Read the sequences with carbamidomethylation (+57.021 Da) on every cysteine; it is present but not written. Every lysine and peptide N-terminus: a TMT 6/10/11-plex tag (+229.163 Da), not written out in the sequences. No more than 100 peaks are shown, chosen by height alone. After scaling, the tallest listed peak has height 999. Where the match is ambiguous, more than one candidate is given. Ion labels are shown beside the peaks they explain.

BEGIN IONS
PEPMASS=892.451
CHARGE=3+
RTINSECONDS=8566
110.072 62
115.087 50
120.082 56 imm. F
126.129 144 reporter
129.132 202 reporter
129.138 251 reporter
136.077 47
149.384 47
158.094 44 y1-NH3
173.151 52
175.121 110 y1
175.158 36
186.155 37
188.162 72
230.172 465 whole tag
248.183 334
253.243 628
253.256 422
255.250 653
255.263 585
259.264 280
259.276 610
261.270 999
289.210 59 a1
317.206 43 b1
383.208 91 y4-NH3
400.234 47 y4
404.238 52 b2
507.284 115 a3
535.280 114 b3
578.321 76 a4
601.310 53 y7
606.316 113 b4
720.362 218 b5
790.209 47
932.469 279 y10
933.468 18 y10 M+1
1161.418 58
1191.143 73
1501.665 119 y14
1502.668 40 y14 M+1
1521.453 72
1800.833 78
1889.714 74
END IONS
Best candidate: SSMANPKCFFDMSIGGSPAGR [secure]
Modified residues: only the fixed ones; Calculated mass: 2674.3071 Da; Matched intensity: 34%; Source protein: Peptidyl-prolyl cis-trans isomerase (MGAL_10B026660, A0A8B6BIH5); Location: 13-33; Protein's organism: Mytilus galloprovincialis; Cleavage: one end was not made by the enzyme

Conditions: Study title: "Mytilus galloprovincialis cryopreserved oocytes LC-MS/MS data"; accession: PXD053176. organism=Mytilus galloprovincialis. The sample: material: oocytes; multiplexed conditions: seawater control, DMSO 1.5 M, ethylene glycol 1.5 M, each cryoprotectant with flash freezing or monitored slow freezing; fraction: 8. Proteins were digested with trypsin. Instrument = LTQ Orbitrap Elite.